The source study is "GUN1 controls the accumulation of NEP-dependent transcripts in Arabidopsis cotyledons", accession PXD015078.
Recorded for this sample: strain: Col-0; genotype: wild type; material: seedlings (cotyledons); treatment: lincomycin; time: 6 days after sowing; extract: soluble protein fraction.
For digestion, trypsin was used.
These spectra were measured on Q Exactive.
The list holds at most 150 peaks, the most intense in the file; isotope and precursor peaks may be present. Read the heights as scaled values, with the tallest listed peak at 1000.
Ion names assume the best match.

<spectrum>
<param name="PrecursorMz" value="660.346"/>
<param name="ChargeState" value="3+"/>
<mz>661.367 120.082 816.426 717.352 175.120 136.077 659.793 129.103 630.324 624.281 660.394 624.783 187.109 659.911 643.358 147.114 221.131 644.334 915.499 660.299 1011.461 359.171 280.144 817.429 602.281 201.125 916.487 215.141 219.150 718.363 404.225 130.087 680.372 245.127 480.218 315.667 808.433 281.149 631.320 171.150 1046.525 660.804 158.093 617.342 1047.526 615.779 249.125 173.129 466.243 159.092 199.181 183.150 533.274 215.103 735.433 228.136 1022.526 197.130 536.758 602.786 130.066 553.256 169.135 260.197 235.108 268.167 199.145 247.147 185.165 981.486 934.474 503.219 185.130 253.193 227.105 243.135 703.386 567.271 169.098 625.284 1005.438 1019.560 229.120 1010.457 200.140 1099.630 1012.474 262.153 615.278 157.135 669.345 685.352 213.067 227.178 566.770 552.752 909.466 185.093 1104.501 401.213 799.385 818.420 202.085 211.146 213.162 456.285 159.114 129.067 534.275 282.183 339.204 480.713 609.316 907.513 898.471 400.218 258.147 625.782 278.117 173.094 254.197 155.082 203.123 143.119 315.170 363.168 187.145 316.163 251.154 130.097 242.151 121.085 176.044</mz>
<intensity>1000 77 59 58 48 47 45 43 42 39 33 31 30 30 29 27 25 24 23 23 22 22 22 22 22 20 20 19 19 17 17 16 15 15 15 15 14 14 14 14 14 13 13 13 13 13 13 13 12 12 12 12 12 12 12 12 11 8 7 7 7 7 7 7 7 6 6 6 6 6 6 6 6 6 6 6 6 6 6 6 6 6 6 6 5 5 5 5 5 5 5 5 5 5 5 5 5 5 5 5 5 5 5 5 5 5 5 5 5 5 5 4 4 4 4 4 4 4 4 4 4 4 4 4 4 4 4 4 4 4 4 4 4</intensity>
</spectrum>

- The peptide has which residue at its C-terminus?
  Arginine (R).

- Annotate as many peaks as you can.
  y1+ +R	175.120
y2+ +S	262.153
y4+ +AA	404.225
y6+ +PE	630.324
y6++	315.667
y7+ +S	717.352
y8+ +V	816.426
y9+ +V	915.499
y10+ +M	1046.525
b2+ +TF	249.125
b3+ +N	363.168
b5+ +LG	533.274
b7+ +IG	703.386
y1-NH3+	158.093
y2-NH3+	245.127
y3-NH3+	316.163
y8-NH3+	799.385
y9-NH3+	898.471
a2+	221.131
GIG internal	228.136
imm(F)	120.082
imm(F) isotope	121.085
b5+ isotope	534.275
y8+ isotope	817.429
y10+ isotope	1047.526

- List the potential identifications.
  TFNLGIGMVMVVSPEAASR
ID confidence: very strong

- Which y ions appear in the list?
  y1, y2, y4, y6, y7, y8, y9 and y10.

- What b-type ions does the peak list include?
  b2, b3, b5 and b7.

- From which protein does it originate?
  Phosphoribosylformylglycinamidine cyclo-ligase, chloroplastic (PUR5, Q05728), residues 344 to 362; it is shared, with other genes numbering 4.

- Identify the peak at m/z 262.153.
  Ion y2+ is the peak at m/z 262.153: the last 2 residues (SR), charge 1+.